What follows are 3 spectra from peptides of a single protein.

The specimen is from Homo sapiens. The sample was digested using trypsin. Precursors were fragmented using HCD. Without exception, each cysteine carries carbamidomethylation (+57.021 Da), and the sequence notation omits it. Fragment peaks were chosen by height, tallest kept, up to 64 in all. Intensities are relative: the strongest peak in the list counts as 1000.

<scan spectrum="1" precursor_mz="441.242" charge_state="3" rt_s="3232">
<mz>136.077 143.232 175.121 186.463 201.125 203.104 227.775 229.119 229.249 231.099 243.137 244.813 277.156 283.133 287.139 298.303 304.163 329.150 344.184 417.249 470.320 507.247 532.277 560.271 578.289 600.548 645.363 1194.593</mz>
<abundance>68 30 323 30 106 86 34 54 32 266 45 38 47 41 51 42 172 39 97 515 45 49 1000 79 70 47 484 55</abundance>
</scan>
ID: TELYAVIDIER - firm, 99%
Identified fragments: 175.121 [y1] | 304.163 [y2] | 417.249 [y3] | 532.277 [y4] | 645.363 [y5] | 231.099 [b2] | 344.184 [b3] | 507.247 [b4] | 578.289 [b5] | 287.139 [y2-NH3] | 560.271 [b5-H2O] | 203.104 [a2] | 201.125 [int(ID-CO)] | 229.119 [int(ID)] | 243.137 [int(EL)] | 277.156 [int(LY)] | 136.077 [immonium Y]

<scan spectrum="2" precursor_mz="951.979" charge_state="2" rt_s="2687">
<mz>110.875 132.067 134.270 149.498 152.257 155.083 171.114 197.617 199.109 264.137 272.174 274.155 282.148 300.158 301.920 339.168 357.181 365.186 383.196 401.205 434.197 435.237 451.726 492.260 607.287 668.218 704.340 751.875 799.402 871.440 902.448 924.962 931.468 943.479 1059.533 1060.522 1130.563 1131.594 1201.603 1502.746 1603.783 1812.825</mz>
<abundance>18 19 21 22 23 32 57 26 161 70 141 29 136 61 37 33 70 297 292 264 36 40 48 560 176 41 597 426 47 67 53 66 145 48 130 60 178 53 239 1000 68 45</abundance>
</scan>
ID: TPTTPGFAAQNLPN(+0.98)GYPR - firm, 99%
Identified fragments: 272.174 [y2] | 435.237 [y3] | 492.260 [y4] | 607.287 [y5] | 704.340 [y6] | 931.468 [y8] | 1059.533 [y9] | 1130.563 [y10] | 1201.603 [y11] | 1502.746 [y14] | 751.875 [y14^2] | 1603.783 [y15] | 199.109 [b2] | 300.158 [b3] | 401.205 [b4] | 282.148 [b3-H2O] | 383.196 [b4-H2O] | 171.114 [a2] | 155.083 [int(PG)] | 357.181 [int(TTPG)]

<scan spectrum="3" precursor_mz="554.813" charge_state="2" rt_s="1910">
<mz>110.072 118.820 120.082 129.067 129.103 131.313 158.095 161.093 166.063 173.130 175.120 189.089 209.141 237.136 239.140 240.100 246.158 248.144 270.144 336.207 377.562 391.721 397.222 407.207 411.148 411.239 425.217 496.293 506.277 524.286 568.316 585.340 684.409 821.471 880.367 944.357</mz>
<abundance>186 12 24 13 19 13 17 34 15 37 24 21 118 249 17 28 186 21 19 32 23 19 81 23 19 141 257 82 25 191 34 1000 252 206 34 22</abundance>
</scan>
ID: TSVHVPLEAR - firm, 99%
Identified fragments: 175.120 [y1] | 246.158 [y2] | 585.340 [y5] | 684.409 [y6] | 821.471 [y7] | 411.239 [y7^2] | 189.089 [b2] | 425.217 [b4] | 524.286 [b5] | 158.095 [y1-NH3] | 568.316 [y5-NH3] | 270.144 [b3-H2O] | 407.207 [b4-H2O] | 506.277 [b5-H2O] | 161.093 [a2] | 397.222 [a4] | 496.293 [a5] | 209.141 [int(VH-CO)] | 237.136 [int(VH)] | 336.207 [int(VHV)] | 110.072 [immonium H]

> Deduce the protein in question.
Fibroblast growth factor receptor substrate 2 (FRS2, Q8WU20).

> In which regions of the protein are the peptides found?
TPTTPGFAAQNLPNGYPR (135-152), TSVHVPLEAR (210-219), TELYAVIDIER (468-478).

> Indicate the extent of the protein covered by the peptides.
Coverage = 39/508 residues = 8%.